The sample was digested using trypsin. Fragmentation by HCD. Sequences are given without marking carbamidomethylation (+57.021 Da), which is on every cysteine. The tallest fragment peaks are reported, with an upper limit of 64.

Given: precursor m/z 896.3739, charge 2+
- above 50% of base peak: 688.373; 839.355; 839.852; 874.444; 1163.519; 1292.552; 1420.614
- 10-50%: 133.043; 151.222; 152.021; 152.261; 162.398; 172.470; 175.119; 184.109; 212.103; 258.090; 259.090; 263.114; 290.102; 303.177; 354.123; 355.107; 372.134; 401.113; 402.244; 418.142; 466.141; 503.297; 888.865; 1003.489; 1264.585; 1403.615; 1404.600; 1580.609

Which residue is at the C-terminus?
R, that is, arginine.

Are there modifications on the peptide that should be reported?
Modifications to report: none.

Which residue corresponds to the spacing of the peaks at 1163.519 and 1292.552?
Peak-to-peak difference 129.033; matches glutamate (E), residue mass 129.043.

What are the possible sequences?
{"NPCQECEGEGQTVQR": "99%"}

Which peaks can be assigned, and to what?
immonium C(cam)	133.043
y1	175.119
a2	184.109
b2	212.103
int. PC	258.090
y2	303.177
b3-H2O	354.123
b3-NH3	355.107
b3	372.134
y3	402.244
int. CQE	418.142
y4	503.297
y6	688.373
y14(2+)	839.355
y14(2+) 13C	839.852
y8	874.444
y9	1003.489
y10	1163.519
y11	1292.552
y12	1420.614

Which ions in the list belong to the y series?
y1, y2, y3, y4, y6, y8, y9, y10, y11, y12 and y14.

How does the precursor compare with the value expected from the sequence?
The m/z should be 896.3729 in theory, so the error is +1.1 ppm.

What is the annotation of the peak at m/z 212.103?
The peak at m/z 212.103 comes from b2, that is, the first 2 residues (NP), charge 1+.